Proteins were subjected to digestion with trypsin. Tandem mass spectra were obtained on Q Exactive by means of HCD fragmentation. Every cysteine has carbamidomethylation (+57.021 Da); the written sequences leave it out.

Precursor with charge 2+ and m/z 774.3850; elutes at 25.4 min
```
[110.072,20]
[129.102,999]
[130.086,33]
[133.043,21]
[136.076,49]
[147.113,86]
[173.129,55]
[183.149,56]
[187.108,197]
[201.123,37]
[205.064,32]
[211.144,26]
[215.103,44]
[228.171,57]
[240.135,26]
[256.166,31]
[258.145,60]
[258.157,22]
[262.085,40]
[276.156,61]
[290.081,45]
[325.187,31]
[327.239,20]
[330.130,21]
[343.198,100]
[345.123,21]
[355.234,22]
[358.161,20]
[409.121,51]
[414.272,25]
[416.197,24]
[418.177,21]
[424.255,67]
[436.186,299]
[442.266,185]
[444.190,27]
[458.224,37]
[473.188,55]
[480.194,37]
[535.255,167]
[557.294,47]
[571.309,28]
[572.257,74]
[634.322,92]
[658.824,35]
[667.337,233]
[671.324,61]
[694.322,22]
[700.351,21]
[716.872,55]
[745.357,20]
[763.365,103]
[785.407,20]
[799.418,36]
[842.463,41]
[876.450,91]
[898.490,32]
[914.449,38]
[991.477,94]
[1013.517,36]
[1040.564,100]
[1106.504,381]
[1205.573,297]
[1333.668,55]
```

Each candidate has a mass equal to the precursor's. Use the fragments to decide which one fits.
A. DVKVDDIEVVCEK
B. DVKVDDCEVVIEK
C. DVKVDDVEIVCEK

Option A.

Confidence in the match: 0.99
Annotation:
m/z 129.102: y1-H2O
m/z 130.086: y1-NH3
m/z 133.043: imm. C(cam)
m/z 147.113: y1
m/z 187.108: a2
m/z 215.103: b2
m/z 228.171: int. VK
m/z 258.145: y2-H2O
m/z 262.085: int. CE-CO
m/z 276.156: y2
m/z 290.081: int. CE
m/z 325.187: b3-H2O
m/z 327.239: int. VKV
m/z 330.130: int. VDD
m/z 343.198: b3
m/z 358.161: int. DIE
m/z 414.272: a4
m/z 418.177: y3-H2O
m/z 424.255: b4-H2O
m/z 436.186: y3
m/z 442.266: b4
m/z 458.224: int. KVDD
m/z 473.188: int. DDIE
m/z 535.255: y4
m/z 557.294: b5
m/z 634.322: y5
m/z 658.824: y11-NH3^2
m/z 667.337: y11^2
m/z 716.872: y12^2
m/z 745.357: y6-H2O
m/z 763.365: y6
m/z 785.407: b7
m/z 876.450: y7
m/z 914.449: b8
m/z 991.477: y8
m/z 1013.517: b9
m/z 1106.504: y9
m/z 1205.573: y10
m/z 1333.668: y11